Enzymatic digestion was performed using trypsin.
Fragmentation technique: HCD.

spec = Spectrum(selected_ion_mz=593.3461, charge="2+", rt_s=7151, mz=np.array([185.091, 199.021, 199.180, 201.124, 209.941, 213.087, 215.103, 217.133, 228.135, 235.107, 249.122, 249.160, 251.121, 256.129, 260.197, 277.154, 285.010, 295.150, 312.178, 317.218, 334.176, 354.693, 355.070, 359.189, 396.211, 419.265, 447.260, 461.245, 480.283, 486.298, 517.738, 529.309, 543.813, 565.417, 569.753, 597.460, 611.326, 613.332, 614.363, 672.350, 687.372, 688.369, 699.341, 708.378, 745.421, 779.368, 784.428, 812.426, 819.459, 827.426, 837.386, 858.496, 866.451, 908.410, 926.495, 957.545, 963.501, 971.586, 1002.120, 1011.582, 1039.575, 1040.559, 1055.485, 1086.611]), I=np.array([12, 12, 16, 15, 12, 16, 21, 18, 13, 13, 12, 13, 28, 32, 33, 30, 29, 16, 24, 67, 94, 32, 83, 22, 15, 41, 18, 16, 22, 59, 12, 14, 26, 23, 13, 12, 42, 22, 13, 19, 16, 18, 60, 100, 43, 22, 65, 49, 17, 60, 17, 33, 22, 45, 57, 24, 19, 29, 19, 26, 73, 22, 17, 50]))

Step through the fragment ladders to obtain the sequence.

The 2+ precursor ion, m/z 593.3461, has neutral mass 1184.678 Da.

y ladder, starting at 19.018 for water plus a proton, read from the C-terminus:
y2 260.197: +241.179 = tentatively K + L/I, order unknown
y 745.421: +485.224 = residues left unassigned
y 858.496: +113.075 = L/I
y 971.586: +113.090 = L/I
y 1086.611: +115.025 = D
Difference between MH+ and the last y ion: 99.07 = V

The b ladder begins at 1.007 (a proton) and is read from the N-terminus:
b2 215.103: +214.096 = tentatively D + V, order unknown
b 827.426: +612.323 = residues left unassigned
b 926.495: +99.069 = V
b 1039.575: +113.080 = L/I
From the last b ion to the whole peptide (MH+, less water): 128.10 = K

Between the cleavages of b 827.426 and y 745.421, by the precursor mass: 386.15 = residues left unassigned

Result: VDLL<386.15>VLK, incomplete where a mass is shown. Each L may be isoleucine.

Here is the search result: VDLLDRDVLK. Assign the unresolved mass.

DRD weighs 386.155, for the gap of 386.15.
Peptide mass: 1184.676 Da (calculated).

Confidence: very high
Assignments: 215.103 -> b2+ | 260.197 -> y2+ | 486.298 -> y8++ | 543.813 -> y9++ | 745.421 -> y6+ | 827.426 -> b7+ | 858.496 -> y7+ | 926.495 -> b8+ | 971.586 -> y8+ | 1011.582 -> a9+ | 1039.575 -> b9+ | 1086.611 -> y9+